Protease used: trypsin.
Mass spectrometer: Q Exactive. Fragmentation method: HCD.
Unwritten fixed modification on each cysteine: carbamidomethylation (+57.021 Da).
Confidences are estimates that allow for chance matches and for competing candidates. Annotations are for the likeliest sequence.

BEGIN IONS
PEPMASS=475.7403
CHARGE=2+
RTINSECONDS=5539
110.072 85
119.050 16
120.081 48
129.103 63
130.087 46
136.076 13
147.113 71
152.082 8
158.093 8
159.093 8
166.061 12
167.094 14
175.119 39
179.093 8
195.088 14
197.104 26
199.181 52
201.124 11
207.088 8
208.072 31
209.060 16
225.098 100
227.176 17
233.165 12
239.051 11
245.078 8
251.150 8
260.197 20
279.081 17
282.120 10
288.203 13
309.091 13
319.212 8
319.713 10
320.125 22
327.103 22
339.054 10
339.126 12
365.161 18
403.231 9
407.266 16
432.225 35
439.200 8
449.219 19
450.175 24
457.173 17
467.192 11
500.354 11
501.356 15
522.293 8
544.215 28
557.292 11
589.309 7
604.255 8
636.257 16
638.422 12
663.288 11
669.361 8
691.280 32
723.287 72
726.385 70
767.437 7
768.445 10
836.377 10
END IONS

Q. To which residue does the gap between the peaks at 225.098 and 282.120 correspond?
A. Taking the difference yields 57.022, in agreement with glycine (G), residue mass 57.021.

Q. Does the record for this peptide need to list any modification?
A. No, there is none to report.

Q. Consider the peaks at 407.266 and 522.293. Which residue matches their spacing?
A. Gap of 115.027 observed, consistent with residue mass 115.027 for aspartate (D).

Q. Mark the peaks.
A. 147.113 = y1, 260.197 = y2, 407.266 = y3, 522.293 = y4, 669.361 = y5, 726.385 = y6, 432.225 = y7 2+, 225.098 = b2, 282.120 = b3, 544.215 = b5, 691.280 = b6, 129.103 = y1-H2O, 130.087 = y1-NH3, 207.088 = b2-H2O, 197.104 = a2, 663.288 = a6, 167.094 = internal HG-CO, 195.088 = internal HG, 320.125 = internal GFD, 467.192 = internal GFDF, 110.072 = H immonium, 120.081 = F immonium

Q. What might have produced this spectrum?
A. SHGFDFLK
Match confidence: 99%

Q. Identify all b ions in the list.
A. b2, b3, b5 and b6.